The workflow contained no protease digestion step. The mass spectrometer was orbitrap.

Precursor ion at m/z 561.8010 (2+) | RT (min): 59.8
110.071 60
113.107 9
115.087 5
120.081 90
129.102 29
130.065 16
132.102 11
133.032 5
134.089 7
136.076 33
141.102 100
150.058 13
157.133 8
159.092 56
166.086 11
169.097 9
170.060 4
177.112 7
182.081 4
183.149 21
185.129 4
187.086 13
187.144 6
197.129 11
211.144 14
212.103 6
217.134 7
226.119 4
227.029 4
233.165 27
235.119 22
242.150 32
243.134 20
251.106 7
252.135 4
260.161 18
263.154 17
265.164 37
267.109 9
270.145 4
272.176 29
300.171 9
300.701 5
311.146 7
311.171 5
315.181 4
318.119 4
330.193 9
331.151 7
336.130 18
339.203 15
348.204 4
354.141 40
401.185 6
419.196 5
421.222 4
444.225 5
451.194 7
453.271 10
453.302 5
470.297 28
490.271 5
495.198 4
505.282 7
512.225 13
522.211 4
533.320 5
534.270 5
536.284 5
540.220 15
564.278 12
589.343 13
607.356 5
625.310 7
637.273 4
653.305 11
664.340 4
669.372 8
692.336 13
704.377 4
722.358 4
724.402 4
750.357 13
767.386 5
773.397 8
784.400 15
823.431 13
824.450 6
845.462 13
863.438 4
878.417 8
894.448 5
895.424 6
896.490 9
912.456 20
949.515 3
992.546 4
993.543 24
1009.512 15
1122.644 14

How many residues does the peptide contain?
The peptide is 9 residues long.

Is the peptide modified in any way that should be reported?
Negative.

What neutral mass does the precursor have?
The value is 1121.587 Da, the product of (m/z − 1.00728) and 2.

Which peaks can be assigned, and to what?
ion	m/z
y1 +I	132.102
y2 +Q	260.161
y4 +PL	470.297
y5 +H	607.356
y7 +SE	823.431
y8 +W	1009.512
b2 +IW	300.171
b5 +SEH	653.305
b6 +P	750.357
b7 +L	863.438
y2-H2O	242.150
y2-NH3	243.134
y4-NH3	453.271
a2	272.176
a5	625.310
a6	722.358
internal-SEH-H2O	336.130
internal-PLQ	339.203
internal-HPL	348.204
internal-SEH	354.141
internal-SEHP	451.194
internal-WSEH	540.220
imm. H	110.071
imm. W	159.092

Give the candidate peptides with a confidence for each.
IWSEHPLQI
Confidence in the match: 0.99
Other contenders: n/a

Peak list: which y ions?
y1, y2, y4, y5, y7 and y8.

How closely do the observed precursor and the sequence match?
Calculated m/z: 561.8007; error: +0.4 ppm.

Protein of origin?
Protein DOP1B (DOP1B, Q9Y3R5), residues 1431 to 1439.